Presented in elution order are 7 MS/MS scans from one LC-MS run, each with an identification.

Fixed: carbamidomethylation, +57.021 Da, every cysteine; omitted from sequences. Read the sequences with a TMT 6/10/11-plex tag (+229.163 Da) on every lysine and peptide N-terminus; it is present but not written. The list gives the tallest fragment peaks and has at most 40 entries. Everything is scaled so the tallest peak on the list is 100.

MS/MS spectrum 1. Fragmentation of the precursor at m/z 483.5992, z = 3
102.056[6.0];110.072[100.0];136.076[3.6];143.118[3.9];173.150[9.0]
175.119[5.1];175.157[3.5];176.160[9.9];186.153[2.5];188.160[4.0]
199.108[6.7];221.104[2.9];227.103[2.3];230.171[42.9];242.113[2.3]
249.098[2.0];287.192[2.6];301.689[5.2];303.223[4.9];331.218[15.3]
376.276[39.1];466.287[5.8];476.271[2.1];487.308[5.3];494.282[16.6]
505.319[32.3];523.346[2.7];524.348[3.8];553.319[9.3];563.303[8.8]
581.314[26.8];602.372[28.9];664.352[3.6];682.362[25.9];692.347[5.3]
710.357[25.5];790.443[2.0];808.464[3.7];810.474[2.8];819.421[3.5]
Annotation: 376.276: y1+ +K, 505.319: y2+ +E, 602.372: y3+ +P, 301.689: y3++, 331.218: b1+ +T, 494.282: b2+ +Y, 581.314: b3+ +S, 710.357: b4+ +E, 487.308: y2-H2O+, 476.271: b2-H2O+, 563.303: b3-H2O+, 692.347: b4-H2O+, 303.223: a1+, 466.287: a2+, 553.319: a3+, 682.362: a4+, 199.108: int PE-CO, 227.103: int PE, 102.056: immonium E, 110.072: immonium H, 136.076: immonium Y, 230.171: tag ion
Candidates:
  TYSEHPEK - 99%

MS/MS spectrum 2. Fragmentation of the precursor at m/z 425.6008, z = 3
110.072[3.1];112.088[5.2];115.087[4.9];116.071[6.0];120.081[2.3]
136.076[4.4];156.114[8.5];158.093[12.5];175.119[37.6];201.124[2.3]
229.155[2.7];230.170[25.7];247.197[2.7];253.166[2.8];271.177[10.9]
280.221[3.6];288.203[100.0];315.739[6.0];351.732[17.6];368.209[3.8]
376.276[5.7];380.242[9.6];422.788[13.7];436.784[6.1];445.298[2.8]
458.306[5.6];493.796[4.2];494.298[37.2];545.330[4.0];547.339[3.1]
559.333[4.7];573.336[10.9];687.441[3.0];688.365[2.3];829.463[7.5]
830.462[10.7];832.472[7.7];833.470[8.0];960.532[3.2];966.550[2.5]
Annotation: 175.119: y1+ +R, 288.203: y2+ +L, 573.336: y5+ +GLD, 688.365: y6+ +D, 351.732: b2++ +KD, 380.242: b3++ +G, 436.784: b4++ +L, 494.298: b5++ +D, 158.093: y1-NH3+, 271.177: y2-NH3+, 112.088: immonium R-NH3, 230.170: tag ion
Candidates:
  KDGLDLR - 99%

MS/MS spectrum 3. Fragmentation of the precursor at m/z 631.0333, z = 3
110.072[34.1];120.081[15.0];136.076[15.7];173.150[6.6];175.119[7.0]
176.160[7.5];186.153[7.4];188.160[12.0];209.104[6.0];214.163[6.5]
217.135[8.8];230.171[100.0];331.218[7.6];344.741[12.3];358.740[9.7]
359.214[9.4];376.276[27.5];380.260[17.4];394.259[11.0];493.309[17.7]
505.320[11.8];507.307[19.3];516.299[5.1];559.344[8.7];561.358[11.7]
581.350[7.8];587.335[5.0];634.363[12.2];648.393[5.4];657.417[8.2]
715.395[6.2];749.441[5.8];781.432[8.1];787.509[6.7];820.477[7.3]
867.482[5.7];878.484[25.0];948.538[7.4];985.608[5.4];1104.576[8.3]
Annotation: 376.276: y1+ +K, 505.320: y2+ +E, 634.363: y3+ +E, 781.432: y4+ +F, 878.484: y5+ +P, 1104.576: y7+ +PE, 359.214: b1+ +E, 358.740: b2++ +K, 787.509: b3+ +A, 394.259: b3++, 507.307: b5++ +PE, 331.218: a1+, 120.081: immonium F, 230.171: tag ion
Candidates:
  EKAPEPFEEK - 99%
Apparently also in the isolation window: TGQAAGFSYTDANK, 3+, precursor 630.33. Ions: 516.299: b3+, 561.358: y3+, 587.335: b4+, 715.395: b6+

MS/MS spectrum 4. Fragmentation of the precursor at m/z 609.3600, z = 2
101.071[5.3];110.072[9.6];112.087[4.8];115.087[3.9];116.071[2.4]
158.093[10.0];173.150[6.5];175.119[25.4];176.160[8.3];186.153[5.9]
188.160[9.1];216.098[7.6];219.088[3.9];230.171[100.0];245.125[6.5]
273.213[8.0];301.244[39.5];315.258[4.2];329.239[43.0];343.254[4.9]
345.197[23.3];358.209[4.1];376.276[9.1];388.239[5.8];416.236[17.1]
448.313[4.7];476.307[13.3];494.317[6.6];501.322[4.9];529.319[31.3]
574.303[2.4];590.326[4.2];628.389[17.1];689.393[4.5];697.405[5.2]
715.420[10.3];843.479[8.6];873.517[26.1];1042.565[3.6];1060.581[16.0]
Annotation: 175.119: y1+ +R, 590.326: y5+, 689.393: y6+ +V, 873.517: y8+ +AL, 345.197: b1+ +D, 416.236: b2+ +A, 529.319: b3+ +L, 628.389: b4+ +V, 715.420: b5+ +S, 843.479: b6+ +Q, 158.093: y1-NH3+, 245.125: y2-NH3+, 358.209: y3-NH3+, 697.405: b5-H2O+, 388.239: a2+, 501.322: a3+, 101.071: immonium Q, 112.087: immonium R-NH3, 230.171: tag ion
Candidates:
  DALVSQLSR - 99%

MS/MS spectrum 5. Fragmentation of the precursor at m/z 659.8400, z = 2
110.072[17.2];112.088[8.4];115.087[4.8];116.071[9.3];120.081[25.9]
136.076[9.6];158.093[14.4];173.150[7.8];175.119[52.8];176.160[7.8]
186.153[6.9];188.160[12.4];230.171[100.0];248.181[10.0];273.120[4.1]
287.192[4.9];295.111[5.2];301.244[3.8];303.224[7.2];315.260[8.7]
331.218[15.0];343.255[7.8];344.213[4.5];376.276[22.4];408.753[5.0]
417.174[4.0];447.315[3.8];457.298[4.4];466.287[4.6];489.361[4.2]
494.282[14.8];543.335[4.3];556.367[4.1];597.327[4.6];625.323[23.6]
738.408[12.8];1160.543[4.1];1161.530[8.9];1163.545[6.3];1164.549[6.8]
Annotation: 175.119: y1+ +R, 331.218: b1+ +T, 494.282: b2+ +Y, 625.323: b3+ +M, 738.408: b4+ +L, 158.093: y1-NH3+, 273.120: y2-NH3+, 417.174: y4-NH3+, 303.224: a1+, 466.287: a2+, 597.327: a3+, 112.088: immonium R-NH3, 120.081: immonium F, 136.076: immonium Y, 230.171: tag ion
Candidates:
  TYMLFGSDR - 99%

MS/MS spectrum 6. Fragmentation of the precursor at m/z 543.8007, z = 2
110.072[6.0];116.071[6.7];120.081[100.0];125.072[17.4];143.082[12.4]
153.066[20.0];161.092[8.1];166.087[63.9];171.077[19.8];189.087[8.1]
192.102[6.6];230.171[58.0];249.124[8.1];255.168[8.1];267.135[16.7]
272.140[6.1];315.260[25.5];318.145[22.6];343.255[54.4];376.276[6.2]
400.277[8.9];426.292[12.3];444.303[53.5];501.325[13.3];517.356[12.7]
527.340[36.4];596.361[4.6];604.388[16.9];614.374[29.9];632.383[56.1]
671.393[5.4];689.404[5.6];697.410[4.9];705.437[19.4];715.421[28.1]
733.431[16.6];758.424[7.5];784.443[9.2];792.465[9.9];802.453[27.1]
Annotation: 166.087: y1+ +F, 267.135: y2+ +T, 343.255: b1+ +L, 444.303: b2+ +T, 632.383: b4+ +TS, 733.431: b5+ +T, 249.124: y2-H2O+, 426.292: b2-H2O+, 527.340: b3-H2O+, 614.374: b4-H2O+, 715.421: b5-H2O+, 802.453: b6-H2O+, 315.260: a1+, 517.356: a3+, 604.388: a4+, 705.437: a5+, 161.092: int TS-CO, 171.077: int TS-H2O, 189.087: int TS, 120.081: immonium F, 230.171: tag ion
Candidates:
  LTTSTSTF - 99%

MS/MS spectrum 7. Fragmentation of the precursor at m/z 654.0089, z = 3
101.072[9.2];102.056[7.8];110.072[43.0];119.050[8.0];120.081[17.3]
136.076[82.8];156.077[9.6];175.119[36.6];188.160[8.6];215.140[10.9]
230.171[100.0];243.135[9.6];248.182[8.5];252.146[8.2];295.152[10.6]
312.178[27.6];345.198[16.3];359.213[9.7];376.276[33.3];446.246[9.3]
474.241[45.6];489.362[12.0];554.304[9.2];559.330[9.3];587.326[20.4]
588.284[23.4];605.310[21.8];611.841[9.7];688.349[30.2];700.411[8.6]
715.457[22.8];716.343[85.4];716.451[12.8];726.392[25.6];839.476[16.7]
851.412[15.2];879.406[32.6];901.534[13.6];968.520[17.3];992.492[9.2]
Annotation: 175.119: y1+ +R, 312.178: y2+ +H, 554.304: y4+ +LE, 726.392: y6+ +AT, 839.476: y7+ +L, 968.520: y8+ +E, 359.213: b1+ +E, 474.241: b2+ +D, 588.284: b3+ +N, 716.343: b4+ +Q, 879.406: b5+ +Y, 992.492: b6+ +L, 295.152: y2-NH3+, 446.246: a2+, 688.349: a4+, 851.412: a5+, 215.140: int TL, 243.135: int LE, 101.072: immonium Q, 102.056: immonium E, 110.072: immonium H, 136.076: immonium Y, 230.171: tag ion
Candidates:
  EDNQYLELATLEHR - 99%

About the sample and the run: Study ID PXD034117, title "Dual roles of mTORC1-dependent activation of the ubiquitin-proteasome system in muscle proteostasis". Species: Mus musculus. The digest was prepared with trypsin. Which instrument? Q Exactive HF.